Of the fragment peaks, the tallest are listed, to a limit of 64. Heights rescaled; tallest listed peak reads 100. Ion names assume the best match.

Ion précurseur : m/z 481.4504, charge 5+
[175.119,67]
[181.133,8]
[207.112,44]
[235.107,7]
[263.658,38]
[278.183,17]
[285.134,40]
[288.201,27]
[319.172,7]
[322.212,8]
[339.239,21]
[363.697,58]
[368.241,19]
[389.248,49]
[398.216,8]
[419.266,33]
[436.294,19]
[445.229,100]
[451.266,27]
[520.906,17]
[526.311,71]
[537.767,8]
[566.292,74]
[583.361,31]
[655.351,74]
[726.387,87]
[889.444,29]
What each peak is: y1 +R 175.119, y2 +L 288.201, y3 +T 389.248, y4 +H 526.311, y4²⁺ 263.658, y5 +E 655.351, y6 +A 726.387, y6²⁺ 363.697, y7 +Y 889.444, y7²⁺ 445.229, y10²⁺ +GGA 537.767, y14³⁺ 520.906, b3 +KLP 339.239, b4 +P 436.294, b5 +F 583.361, y5-H2O²⁺ 319.172, b3-NH3 322.212, b4-NH3 419.266, YA-CO internal 207.112, YA internal 235.107, FH internal 285.134, LFH internal 398.216
Best match: KLPPFLFHYADGGAYAEHTLR, 99%
Chemical formula: C114H163N29O29
Mass error: -0.6 ppm
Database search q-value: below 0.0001
Source protein: L-lactate dehydrogenase (lldD, Q88DT3)
Location: 16-36
Neutral mass: 2402.216 Da

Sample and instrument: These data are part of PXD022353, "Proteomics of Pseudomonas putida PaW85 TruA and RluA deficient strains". Taxon: Pseudomonas putida KT2440. The study asks how loss of the tRNA pseudouridine synthases TruA or RluA changes the proteome of Pseudomonas putida, in relation to an elevated mutation frequency. Wild-type, truA deletion and rluA deletion strains were grown in three independent cultures each to mid-log phase and compared by label-free whole-cell proteomics. Experimental condition: strain: PaW85 (KT2440 isogenic); material: whole cells; genotype: rluA deletion; medium: M9 glucose + casamino acids; time: mid-log phase. The peptides result from digestion with trypsin. Acquired on LTQ Orbitrap XL.